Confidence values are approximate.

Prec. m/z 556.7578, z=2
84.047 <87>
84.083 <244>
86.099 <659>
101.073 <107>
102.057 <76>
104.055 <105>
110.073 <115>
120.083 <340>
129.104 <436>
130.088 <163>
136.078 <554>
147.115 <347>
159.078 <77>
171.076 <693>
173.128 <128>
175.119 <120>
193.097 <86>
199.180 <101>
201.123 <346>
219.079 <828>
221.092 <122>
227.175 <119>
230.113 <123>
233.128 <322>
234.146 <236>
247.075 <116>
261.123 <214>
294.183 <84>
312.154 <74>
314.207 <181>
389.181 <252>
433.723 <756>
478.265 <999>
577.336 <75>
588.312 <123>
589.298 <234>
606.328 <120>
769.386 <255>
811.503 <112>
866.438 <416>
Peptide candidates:
#1 DMPYQPFSK 0.99
Chemical formula: C51H73N11O15S | Calculated monoisotopic mass: 1111.5008 Da | Precursor error: +0.2 ppm | Matched intensity: 60% | Backbone bonds with an ion: 6 of 8 | Neutral mass: 1111.501 Da
Ions assigned:
84.047 <87> <?>
84.083 <244> <?>
86.099 <659> <?>
101.073 <107> <?>
102.057 <76> <?>
104.055 <105> <M immonium>
110.073 <115> <?>
120.083 <340> <F immonium>
129.104 <436> <?>
130.088 <163> <y1-NH3>
136.078 <554> <Y immonium>
147.115 <347> <y1>
159.078 <77> <?>
171.076 <693> <?>
173.128 <128> <?>
175.119 <120> <?>
193.097 <86> <?>
199.180 <101> <?>
201.123 <346> <?>
219.079 <828> <a2>
221.092 <122> <?>
227.175 <119> <?>
230.113 <123> <?>
233.128 <322> <int PY-CO>
234.146 <236> <y2>
247.075 <116> <b2>
261.123 <214> <int PY>
294.183 <84> <?>
312.154 <74> <?>
314.207 <181> <?>
389.181 <252> <int PYQ>
433.723 <756> <y7++>
478.265 <999> <y4>
577.336 <75> <?>
588.312 <123> <y5-H2O>
589.298 <234> <y5-NH3>
606.328 <120> <y5>
769.386 <255> <y6>
811.503 <112> <?>
866.438 <416> <y7>

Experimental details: The study's record names Homo sapiens and Mus musculus. Enzymatic digestion was performed using trypsin. Acquired on Q Exactive.